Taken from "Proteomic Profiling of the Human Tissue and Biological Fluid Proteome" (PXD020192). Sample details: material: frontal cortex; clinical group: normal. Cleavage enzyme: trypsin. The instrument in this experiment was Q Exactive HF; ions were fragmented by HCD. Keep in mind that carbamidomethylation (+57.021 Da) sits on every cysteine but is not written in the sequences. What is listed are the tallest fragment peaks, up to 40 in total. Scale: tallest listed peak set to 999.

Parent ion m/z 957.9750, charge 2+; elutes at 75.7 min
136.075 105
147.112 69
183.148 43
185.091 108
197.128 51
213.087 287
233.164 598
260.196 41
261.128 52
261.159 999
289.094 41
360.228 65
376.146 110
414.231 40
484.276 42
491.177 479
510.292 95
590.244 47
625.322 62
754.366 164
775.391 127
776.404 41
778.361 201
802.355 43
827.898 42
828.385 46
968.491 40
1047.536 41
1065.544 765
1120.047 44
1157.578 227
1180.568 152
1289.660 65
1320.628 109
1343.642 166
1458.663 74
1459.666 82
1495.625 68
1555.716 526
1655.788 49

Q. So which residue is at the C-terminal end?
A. K, lysine.

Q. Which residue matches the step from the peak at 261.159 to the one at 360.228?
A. Delta = 99.069; match: valine (V) (residue mass 99.068).

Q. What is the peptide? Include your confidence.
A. IFVPDYDPTIEDSYLK
Match probability: 99%

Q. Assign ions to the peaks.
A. 261.159 b2 | 1065.544 y9 | 233.164 a2 | 1555.716 y13 | 491.177 PDYD internal | 213.087 PD internal | 778.361 y13^2+ | 1343.642 y11 | 754.366 y6 | 1180.568 y10 | 185.091 PD-CO internal | 136.075 immonium Y | 510.292 y4 | 1459.666 y12 isotope | 1458.663 y12 | 147.112 y1 | 360.228 b3 | 625.322 y5 | 197.128 VP internal | 827.898 y14^2+ | 1047.536 y9-H2O | 260.196 y2 | 968.491 y8

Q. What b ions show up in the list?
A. b2 and b3.

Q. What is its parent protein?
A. Ras-related protein M-Ras (MRAS, O14807), residues 37 to 52.